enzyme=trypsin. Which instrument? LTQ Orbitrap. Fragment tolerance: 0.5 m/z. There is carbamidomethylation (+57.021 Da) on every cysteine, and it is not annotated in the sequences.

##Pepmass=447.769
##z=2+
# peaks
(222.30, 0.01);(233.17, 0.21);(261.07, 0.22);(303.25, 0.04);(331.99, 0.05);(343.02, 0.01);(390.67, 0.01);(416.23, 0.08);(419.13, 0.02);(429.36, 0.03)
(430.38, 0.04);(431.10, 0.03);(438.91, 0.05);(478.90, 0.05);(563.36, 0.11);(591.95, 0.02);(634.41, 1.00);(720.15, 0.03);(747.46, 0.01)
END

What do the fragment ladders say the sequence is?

The precursor has m/z 447.769 and charge 2+, which gives a neutral mass of 893.523 Da.

The y-ion series, read from the C-terminus, with a start of 19.018 (water plus a proton):
y2 303.25: +284.23 = maybe F + H, or H + M(+15.99), or K/Q + R; order not shown
y3 416.23: +112.98 = L/I
y4 563.36: +147.13 = F
y5 634.41: +71.05 = A
From the last y ion up to MH+: 260.12 = maybe E + M, or F + L/I, or L/I + M(+15.99), or P + Y; order not shown

Series: b; read from: N-terminus; start: a proton (1.007):
b2 261.07: +260.06 = maybe E + M, or F + L/I, or L/I + M(+15.99), or P + Y; order not shown
b3 331.99: +70.92 = A
b(n) 720.15: +388.16 = residues not identified by this step
MH+ - H2O - last b ion: 156.37 = R

Joining the ladders at b 720.15 and y 303.25: 127.86 = K/Q

From these steps alone: [260.06]AFL(K/Q)R. Any L could be I.

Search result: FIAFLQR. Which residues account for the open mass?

Gap 260.06 -> FI (260.152)
The peptide's calculated mass is 893.512 Da.

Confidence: near certain
Assignments: y5 634.41, b2 261.07, a2 233.17, y4 563.36, y3 416.23, b3 331.99, precursor-H2O(2+) 438.91, y2 303.25, b6 720.15